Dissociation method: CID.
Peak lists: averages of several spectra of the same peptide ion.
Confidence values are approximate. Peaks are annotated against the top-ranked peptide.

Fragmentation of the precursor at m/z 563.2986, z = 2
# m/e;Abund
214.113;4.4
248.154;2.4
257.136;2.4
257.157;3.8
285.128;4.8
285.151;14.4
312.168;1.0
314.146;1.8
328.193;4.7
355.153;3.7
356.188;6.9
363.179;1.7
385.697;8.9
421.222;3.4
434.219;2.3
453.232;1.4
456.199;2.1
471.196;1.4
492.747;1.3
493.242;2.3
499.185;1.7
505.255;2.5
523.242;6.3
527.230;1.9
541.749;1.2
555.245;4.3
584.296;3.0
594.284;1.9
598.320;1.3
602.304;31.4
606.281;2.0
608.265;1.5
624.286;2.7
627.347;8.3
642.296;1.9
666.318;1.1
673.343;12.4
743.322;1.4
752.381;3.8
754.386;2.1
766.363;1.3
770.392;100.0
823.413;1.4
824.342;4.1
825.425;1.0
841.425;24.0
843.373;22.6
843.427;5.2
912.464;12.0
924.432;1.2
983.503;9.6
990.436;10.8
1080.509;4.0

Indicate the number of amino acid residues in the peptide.
Its length is 13 residues.

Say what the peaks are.
248.154,y_2
363.179,y_3
434.219,y_4
505.255,y_5
602.304,y_6
673.343,y_7
770.392,y_8
385.697,y_8(2+)
841.425,y_9
421.222,y_9(2+)
912.464,y_10
983.503,y_11
214.113,b_3
285.151,b_4
356.188,b_5
453.232,b_6
584.296,y_6-H2O
752.381,y_8-H2O
823.413,y_9-H2O
257.157,a_4
328.193,a_5
355.153,int PAAD
456.199,int PAADT
523.242,int PAPAAD

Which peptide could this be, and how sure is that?
1. AAAAAPAPAADTK [0.99]